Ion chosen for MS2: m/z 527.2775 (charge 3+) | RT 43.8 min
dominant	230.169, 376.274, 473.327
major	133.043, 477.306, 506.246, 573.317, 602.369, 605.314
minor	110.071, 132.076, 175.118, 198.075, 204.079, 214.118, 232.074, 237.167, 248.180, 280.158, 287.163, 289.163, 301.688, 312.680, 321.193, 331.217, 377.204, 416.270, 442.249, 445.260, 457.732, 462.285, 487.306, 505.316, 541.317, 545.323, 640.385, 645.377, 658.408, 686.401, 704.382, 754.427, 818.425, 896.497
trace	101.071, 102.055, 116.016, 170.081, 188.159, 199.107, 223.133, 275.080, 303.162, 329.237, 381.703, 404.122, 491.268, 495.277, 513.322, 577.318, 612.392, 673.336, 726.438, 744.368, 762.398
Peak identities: 376.274 y1 +K[+229.1629]; 505.316 y2 +E; 602.369 y3 +P; 301.688 y3^2; 762.398 y4 +C[+57.0215]; 381.703 y4^2; 377.204 b1 +[+229.1629]-M[+15.9949]; 506.246 b2 +E; 605.314 b3 +V; 704.382 b4 +V; 818.425 b5 +N; 487.306 y2-H2O; 442.249 b2-CH4SO; 541.317 b3-CH4SO; 640.385 b4-CH4SO; 754.427 b5-CH4SO; 577.318 a3; 102.055 imm. E; 133.043 imm. C(cam); 230.169 whole tag
Leading candidate: [+229.1629]-M[+15.9949]EVVNC[+57.0215]PEK[+229.1629], almost certain, 99%
Mods: a TMT 6/10/11-plex tag on the N-terminus, oxidation on M1, carbamidomethylation on C6 and a TMT 6/10/11-plex tag on K9
Calculated mass: 1578.8151 Da
Precursor mass error: -2.8 ppm
Intensity explained: 45%
Bonds covered: 8 of 8
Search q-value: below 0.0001
Source protein: T-cell surface antigen CD2 (Cd2, P08920)
Organism: Mus musculus
Precursor neutral mass: 1578.811 Da
Order taken from the database: none

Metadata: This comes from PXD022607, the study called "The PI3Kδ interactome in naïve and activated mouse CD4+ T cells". The biological source of the sample is Mus musculus. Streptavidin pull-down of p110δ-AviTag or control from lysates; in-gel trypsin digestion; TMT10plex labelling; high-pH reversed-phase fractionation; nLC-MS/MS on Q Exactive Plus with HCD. Sample conditions: material: CD4+ T cell blasts; extract: streptavidin affinity purification; mixed: p110δ-AviTag vs control pull-down, unstimulated vs TCR-stimulated. The enzyme used for digestion was trypsin. Note that the data were acquired on Q Exactive Plus with HCD fragmentation.